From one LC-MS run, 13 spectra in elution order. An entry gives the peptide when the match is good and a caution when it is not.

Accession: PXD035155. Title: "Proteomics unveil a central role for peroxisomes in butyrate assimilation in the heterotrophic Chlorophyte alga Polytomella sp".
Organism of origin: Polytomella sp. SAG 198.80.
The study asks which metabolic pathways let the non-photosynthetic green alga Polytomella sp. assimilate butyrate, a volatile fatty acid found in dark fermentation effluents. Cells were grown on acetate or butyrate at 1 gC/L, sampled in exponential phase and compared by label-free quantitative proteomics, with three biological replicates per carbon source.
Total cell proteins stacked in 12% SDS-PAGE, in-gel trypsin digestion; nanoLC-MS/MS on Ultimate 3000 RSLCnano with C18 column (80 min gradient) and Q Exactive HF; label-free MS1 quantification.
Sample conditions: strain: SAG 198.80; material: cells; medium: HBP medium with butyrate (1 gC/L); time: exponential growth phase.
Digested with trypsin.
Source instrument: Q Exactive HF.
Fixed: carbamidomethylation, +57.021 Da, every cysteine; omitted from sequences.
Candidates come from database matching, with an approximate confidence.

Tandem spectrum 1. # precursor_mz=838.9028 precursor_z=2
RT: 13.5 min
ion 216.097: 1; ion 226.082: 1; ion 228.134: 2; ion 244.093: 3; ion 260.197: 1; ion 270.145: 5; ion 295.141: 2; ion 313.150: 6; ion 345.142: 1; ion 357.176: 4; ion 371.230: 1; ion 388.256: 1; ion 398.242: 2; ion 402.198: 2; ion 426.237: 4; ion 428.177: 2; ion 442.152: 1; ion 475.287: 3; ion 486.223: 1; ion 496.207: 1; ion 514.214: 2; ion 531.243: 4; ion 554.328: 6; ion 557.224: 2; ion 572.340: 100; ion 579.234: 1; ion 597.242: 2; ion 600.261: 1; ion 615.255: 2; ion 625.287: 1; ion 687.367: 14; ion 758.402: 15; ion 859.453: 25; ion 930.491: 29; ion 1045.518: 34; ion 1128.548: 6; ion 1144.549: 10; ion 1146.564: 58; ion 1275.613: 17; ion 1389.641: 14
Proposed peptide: not identified

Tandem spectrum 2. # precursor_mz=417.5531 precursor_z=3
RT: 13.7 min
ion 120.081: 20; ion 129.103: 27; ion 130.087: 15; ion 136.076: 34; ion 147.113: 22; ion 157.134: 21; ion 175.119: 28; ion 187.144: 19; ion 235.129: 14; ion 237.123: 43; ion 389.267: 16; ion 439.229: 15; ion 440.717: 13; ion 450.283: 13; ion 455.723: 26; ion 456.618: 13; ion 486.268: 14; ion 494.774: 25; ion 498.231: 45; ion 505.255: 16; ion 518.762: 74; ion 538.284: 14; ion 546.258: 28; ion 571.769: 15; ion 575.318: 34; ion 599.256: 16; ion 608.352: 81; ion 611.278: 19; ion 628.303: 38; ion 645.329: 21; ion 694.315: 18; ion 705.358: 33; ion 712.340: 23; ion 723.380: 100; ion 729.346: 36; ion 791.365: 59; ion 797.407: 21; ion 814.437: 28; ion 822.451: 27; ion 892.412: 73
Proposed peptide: AIEDVDGTKFR
Posterior probability: 85%
Could also be: none of these, 15%
Calculated mass: 1249.6303 Da | Intensity explained: 24% | Protein match: coproporphyrinogen oxidase (A6XGX0) | Order taken from the database: A1-D4, G7-T8, K9-F10
Peak identities:
ion 120.081: 20 "immonium F"; ion 129.103: 27 "n/a"; ion 130.087: 15 "n/a"; ion 136.076: 34 "n/a"; ion 147.113: 22 "n/a"; ion 157.134: 21 "a2"; ion 175.119: 28 "y1"; ion 187.144: 19 "n/a"; ion 235.129: 14 "n/a"; ion 237.123: 43 "n/a"; ion 389.267: 16 "n/a"; ion 439.229: 15 "n/a"; ion 440.717: 13 "n/a"; ion 450.283: 13 "y3"; ion 455.723: 26 "n/a"; ion 456.618: 13 "n/a"; ion 486.268: 14 "n/a"; ion 494.774: 25 "n/a"; ion 498.231: 45 "n/a"; ion 505.255: 16 "n/a"; ion 518.762: 74 "n/a"; ion 538.284: 14 "n/a"; ion 546.258: 28 "n/a"; ion 571.769: 15 "n/a"; ion 575.318: 34 "n/a"; ion 599.256: 16 "n/a"; ion 608.352: 81 "y5"; ion 611.278: 19 "n/a"; ion 628.303: 38 "n/a"; ion 645.329: 21 "n/a"; ion 694.315: 18 "n/a"; ion 705.358: 33 "n/a"; ion 712.340: 23 "n/a"; ion 723.380: 100 "y6"; ion 729.346: 36 "n/a"; ion 791.365: 59 "n/a"; ion 797.407: 21 "n/a"; ion 814.437: 28 "n/a"; ion 822.451: 27 "y7"; ion 892.412: 73 "n/a"

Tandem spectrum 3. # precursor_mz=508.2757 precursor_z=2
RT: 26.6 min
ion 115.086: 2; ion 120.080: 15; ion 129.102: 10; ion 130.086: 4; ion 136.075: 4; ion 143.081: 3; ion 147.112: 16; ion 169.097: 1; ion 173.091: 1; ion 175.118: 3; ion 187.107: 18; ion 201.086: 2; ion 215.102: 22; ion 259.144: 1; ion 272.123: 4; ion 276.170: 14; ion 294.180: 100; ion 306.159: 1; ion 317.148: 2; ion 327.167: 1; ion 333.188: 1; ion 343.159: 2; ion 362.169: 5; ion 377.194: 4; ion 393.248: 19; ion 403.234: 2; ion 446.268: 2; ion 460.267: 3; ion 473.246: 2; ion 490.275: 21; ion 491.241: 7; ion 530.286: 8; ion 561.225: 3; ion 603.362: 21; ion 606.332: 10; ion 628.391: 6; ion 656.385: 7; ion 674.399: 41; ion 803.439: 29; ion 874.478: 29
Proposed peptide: not identified

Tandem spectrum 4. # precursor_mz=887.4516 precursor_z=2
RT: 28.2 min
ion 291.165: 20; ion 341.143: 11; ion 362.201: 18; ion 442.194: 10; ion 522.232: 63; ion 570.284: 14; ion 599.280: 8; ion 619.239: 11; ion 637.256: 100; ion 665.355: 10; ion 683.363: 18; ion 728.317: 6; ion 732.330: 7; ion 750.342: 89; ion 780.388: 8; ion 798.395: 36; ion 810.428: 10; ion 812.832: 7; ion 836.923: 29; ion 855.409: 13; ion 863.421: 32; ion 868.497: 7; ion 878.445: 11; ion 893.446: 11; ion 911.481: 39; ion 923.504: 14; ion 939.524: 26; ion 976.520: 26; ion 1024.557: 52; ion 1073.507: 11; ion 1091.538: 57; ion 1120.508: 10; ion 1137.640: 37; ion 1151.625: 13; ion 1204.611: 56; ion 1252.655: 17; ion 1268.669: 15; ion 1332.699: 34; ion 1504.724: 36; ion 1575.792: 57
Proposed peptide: none found

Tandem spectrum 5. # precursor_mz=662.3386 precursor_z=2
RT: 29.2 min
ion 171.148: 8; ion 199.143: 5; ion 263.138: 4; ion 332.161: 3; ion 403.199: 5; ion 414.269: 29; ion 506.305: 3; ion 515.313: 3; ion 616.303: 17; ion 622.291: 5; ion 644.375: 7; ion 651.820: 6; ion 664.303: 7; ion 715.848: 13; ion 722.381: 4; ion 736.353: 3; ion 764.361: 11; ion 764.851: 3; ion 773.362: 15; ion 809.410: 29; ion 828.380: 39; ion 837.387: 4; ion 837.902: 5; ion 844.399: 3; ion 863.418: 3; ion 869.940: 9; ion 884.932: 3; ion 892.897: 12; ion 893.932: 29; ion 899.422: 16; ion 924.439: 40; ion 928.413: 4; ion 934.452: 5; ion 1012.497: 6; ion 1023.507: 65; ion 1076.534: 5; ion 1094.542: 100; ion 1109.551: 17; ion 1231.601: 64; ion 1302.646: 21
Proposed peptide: TTFDSKETPGIK
Posterior probability: 40%
Could also be: none of these, 60%
Peak identities:
ion 171.148: 8 "n/a"; ion 199.143: 5 "n/a"; ion 263.138: 4 "n/a"; ion 332.161: 3 "b3-H2O"; ion 403.199: 5 "n/a"; ion 414.269: 29 "y4"; ion 506.305: 3 "n/a"; ion 515.313: 3 "y5"; ion 616.303: 17 "n/a"; ion 622.291: 5 "n/a"; ion 644.375: 7 "n/a"; ion 651.820: 6 "n/a"; ion 664.303: 7 "n/a"; ion 715.848: 13 "n/a"; ion 722.381: 4 "n/a"; ion 736.353: 3 "n/a"; ion 764.361: 11 "n/a"; ion 764.851: 3 "n/a"; ion 773.362: 15 "n/a"; ion 809.410: 29 "n/a"; ion 828.380: 39 "n/a"; ion 837.387: 4 "n/a"; ion 837.902: 5 "n/a"; ion 844.399: 3 "n/a"; ion 863.418: 3 "n/a"; ion 869.940: 9 "n/a"; ion 884.932: 3 "n/a"; ion 892.897: 12 "n/a"; ion 893.932: 29 "n/a"; ion 899.422: 16 "n/a"; ion 924.439: 40 "n/a"; ion 928.413: 4 "n/a"; ion 934.452: 5 "n/a"; ion 1012.497: 6 "n/a"; ion 1023.507: 65 "n/a"; ion 1076.534: 5 "n/a"; ion 1094.542: 100 "n/a"; ion 1109.551: 17 "n/a"; ion 1231.601: 64 "n/a"; ion 1302.646: 21 "n/a"

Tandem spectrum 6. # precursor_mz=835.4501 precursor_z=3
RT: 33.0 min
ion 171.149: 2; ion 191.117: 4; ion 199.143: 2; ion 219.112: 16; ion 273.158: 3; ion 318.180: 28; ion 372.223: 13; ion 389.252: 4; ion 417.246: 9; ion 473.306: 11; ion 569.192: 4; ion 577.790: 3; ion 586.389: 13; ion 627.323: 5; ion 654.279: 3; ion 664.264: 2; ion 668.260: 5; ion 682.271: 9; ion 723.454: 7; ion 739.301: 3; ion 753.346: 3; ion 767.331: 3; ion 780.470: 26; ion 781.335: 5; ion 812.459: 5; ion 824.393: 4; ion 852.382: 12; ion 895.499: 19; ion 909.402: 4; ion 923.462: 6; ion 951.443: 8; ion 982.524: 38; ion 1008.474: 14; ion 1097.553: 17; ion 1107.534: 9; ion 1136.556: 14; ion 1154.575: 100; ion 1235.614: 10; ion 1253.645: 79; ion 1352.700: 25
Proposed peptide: no peptide assigned

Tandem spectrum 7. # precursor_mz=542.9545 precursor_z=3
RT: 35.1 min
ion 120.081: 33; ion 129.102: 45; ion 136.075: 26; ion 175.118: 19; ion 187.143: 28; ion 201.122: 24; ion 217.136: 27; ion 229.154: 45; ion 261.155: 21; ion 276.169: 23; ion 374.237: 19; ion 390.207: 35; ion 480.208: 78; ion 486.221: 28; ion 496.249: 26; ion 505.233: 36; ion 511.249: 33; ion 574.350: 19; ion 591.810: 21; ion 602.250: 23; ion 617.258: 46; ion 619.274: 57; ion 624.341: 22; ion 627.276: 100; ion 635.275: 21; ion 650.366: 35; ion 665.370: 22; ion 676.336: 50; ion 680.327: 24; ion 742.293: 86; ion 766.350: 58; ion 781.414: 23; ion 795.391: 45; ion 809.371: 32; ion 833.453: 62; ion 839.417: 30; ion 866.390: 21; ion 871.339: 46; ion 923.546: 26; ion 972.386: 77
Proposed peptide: MLSLHDNLETVLNK
Posterior probability: 70%
Could also be: none of these, 30%
Peak identities:
ion 120.081: 33 "n/a"; ion 129.102: 45 "y1-H2O"; ion 136.075: 26 "n/a"; ion 175.118: 19 "n/a"; ion 187.143: 28 "n/a"; ion 201.122: 24 "n/a"; ion 217.136: 27 "a2"; ion 229.154: 45 "n/a"; ion 261.155: 21 "y2"; ion 276.169: 23 "n/a"; ion 374.237: 19 "y3"; ion 390.207: 35 "n/a"; ion 480.208: 78 "n/a"; ion 486.221: 28 "n/a"; ion 496.249: 26 "n/a"; ion 505.233: 36 "n/a"; ion 511.249: 33 "n/a"; ion 574.350: 19 "y5"; ion 591.810: 21 "y10²⁺"; ion 602.250: 23 "n/a"; ion 617.258: 46 "n/a"; ion 619.274: 57 "n/a"; ion 624.341: 22 "n/a"; ion 627.276: 100 "n/a"; ion 635.275: 21 "n/a"; ion 650.366: 35 "n/a"; ion 665.370: 22 "n/a"; ion 676.336: 50 "n/a"; ion 680.327: 24 "n/a"; ion 742.293: 86 "n/a"; ion 766.350: 58 "n/a"; ion 781.414: 23 "n/a"; ion 795.391: 45 "n/a"; ion 809.371: 32 "n/a"; ion 833.453: 62 "n/a"; ion 839.417: 30 "n/a"; ion 866.390: 21 "n/a"; ion 871.339: 46 "n/a"; ion 923.546: 26 "n/a"; ion 972.386: 77 "n/a"

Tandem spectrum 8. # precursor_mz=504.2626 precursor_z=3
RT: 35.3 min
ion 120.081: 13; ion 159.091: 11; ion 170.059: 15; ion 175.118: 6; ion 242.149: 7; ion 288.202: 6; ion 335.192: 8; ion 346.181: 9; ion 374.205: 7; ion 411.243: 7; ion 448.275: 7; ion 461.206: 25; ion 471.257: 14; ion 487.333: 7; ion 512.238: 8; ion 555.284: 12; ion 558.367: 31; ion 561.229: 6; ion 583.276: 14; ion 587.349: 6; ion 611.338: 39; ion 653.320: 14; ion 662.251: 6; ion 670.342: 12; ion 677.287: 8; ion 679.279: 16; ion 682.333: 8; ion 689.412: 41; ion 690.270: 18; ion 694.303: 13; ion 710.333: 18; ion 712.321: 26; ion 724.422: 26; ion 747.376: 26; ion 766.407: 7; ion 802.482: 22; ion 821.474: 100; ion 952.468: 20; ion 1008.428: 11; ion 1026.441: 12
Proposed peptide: TISATFDSTIADIR
Posterior probability: 60%
Could also be: none of these, 40%
Peak identities:
ion 120.081: 13 "immonium F"; ion 159.091: 11 "n/a"; ion 170.059: 15 "n/a"; ion 175.118: 6 "y1"; ion 242.149: 7 "n/a"; ion 288.202: 6 "y2"; ion 335.192: 8 "n/a"; ion 346.181: 9 "n/a"; ion 374.205: 7 "n/a"; ion 411.243: 7 "n/a"; ion 448.275: 7 "n/a"; ion 461.206: 25 "n/a"; ion 471.257: 14 "n/a"; ion 487.333: 7 "n/a"; ion 512.238: 8 "n/a"; ion 555.284: 12 "n/a"; ion 558.367: 31 "n/a"; ion 561.229: 6 "n/a"; ion 583.276: 14 "n/a"; ion 587.349: 6 "y5"; ion 611.338: 39 "n/a"; ion 653.320: 14 "n/a"; ion 662.251: 6 "n/a"; ion 670.342: 12 "n/a"; ion 677.287: 8 "n/a"; ion 679.279: 16 "n/a"; ion 682.333: 8 "n/a"; ion 689.412: 41 "n/a"; ion 690.270: 18 "n/a"; ion 694.303: 13 "n/a"; ion 710.333: 18 "n/a"; ion 712.321: 26 "n/a"; ion 724.422: 26 "n/a"; ion 747.376: 26 "n/a"; ion 766.407: 7 "n/a"; ion 802.482: 22 "n/a"; ion 821.474: 100 "n/a"; ion 952.468: 20 "n/a"; ion 1008.428: 11 "n/a"; ion 1026.441: 12 "n/a"

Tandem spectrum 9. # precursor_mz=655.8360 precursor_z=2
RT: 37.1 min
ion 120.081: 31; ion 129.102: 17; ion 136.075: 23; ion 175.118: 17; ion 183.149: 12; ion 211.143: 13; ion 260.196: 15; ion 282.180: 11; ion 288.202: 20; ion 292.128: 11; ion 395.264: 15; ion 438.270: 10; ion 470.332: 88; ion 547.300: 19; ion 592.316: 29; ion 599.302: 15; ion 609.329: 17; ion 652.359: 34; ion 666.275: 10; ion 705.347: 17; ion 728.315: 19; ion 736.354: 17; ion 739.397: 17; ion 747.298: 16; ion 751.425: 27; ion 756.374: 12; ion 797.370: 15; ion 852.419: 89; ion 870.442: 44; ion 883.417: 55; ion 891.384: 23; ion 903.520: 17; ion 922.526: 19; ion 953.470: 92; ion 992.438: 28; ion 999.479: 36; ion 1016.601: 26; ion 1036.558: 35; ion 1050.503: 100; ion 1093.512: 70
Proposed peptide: FLPTFNTSDLR
Posterior probability: 85%
Could also be: none of these, 15%
Calculated mass: 1309.6667 Da | Intensity explained: 31% | Order taken from the database: F1-L2, N6-D9
Peak identities:
ion 120.081: 31 "immonium F"; ion 129.102: 17 "n/a"; ion 136.075: 23 "n/a"; ion 175.118: 17 "y1"; ion 183.149: 12 "n/a"; ion 211.143: 13 "n/a"; ion 260.196: 15 "n/a"; ion 282.180: 11 "n/a"; ion 288.202: 20 "y2"; ion 292.128: 11 "n/a"; ion 395.264: 15 "n/a"; ion 438.270: 10 "n/a"; ion 470.332: 88 "n/a"; ion 547.300: 19 "n/a"; ion 592.316: 29 "n/a"; ion 599.302: 15 "n/a"; ion 609.329: 17 "n/a"; ion 652.359: 34 "n/a"; ion 666.275: 10 "n/a"; ion 705.347: 17 "y6"; ion 728.315: 19 "n/a"; ion 736.354: 17 "n/a"; ion 739.397: 17 "n/a"; ion 747.298: 16 "n/a"; ion 751.425: 27 "n/a"; ion 756.374: 12 "n/a"; ion 797.370: 15 "n/a"; ion 852.419: 89 "y7"; ion 870.442: 44 "n/a"; ion 883.417: 55 "n/a"; ion 891.384: 23 "n/a"; ion 903.520: 17 "n/a"; ion 922.526: 19 "n/a"; ion 953.470: 92 "y8"; ion 992.438: 28 "n/a"; ion 999.479: 36 "n/a"; ion 1016.601: 26 "n/a"; ion 1036.558: 35 "n/a"; ion 1050.503: 100 "y9"; ion 1093.512: 70 "n/a"

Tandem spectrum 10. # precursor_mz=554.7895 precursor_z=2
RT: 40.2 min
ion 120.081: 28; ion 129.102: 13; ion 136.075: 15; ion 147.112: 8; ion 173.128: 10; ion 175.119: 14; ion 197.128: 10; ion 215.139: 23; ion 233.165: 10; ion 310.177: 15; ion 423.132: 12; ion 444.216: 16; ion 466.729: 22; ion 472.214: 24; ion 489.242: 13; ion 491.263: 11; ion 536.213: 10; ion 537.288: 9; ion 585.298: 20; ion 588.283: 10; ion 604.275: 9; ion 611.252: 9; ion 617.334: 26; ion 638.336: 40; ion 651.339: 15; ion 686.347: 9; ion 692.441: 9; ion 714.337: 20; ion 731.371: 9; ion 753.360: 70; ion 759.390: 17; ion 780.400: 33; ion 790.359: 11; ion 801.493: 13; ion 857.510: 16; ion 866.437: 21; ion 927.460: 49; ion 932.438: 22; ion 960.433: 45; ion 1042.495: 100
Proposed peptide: unassigned

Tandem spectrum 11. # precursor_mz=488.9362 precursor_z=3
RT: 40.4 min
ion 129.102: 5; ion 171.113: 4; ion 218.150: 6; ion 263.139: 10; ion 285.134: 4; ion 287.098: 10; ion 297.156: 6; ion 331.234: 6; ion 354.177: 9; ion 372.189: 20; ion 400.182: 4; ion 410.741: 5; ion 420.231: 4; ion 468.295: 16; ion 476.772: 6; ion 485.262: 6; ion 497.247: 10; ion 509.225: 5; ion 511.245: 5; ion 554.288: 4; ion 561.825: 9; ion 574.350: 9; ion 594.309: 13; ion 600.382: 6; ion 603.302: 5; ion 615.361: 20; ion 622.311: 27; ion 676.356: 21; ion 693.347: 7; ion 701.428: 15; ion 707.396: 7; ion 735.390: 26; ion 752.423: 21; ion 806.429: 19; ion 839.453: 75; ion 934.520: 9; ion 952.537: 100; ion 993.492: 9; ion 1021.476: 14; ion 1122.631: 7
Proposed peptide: no confident match

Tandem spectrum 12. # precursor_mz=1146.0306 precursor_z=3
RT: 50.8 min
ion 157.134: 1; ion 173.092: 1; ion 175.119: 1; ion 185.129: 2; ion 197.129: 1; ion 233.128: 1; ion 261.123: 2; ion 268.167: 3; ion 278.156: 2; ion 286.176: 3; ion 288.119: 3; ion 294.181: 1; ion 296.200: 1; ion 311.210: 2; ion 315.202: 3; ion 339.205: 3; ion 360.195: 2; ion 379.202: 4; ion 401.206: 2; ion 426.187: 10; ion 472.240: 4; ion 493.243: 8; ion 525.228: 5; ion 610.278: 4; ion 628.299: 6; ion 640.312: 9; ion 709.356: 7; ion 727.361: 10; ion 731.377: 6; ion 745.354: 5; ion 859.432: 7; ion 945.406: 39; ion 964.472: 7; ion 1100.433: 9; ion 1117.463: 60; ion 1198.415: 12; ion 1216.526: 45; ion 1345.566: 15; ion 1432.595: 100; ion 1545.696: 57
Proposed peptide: unknown

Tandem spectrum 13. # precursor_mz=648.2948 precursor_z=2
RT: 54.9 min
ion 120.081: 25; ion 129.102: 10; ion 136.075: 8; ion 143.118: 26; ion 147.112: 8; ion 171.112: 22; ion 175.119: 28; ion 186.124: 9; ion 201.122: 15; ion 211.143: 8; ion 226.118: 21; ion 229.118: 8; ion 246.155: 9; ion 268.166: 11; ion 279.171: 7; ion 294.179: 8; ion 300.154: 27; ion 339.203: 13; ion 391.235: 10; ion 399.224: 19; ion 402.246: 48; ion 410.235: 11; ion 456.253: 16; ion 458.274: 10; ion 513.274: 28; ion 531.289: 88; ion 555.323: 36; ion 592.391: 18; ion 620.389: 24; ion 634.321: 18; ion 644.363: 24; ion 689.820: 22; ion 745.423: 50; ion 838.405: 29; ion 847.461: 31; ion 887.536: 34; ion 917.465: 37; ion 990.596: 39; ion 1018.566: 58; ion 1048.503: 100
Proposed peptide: no reliable match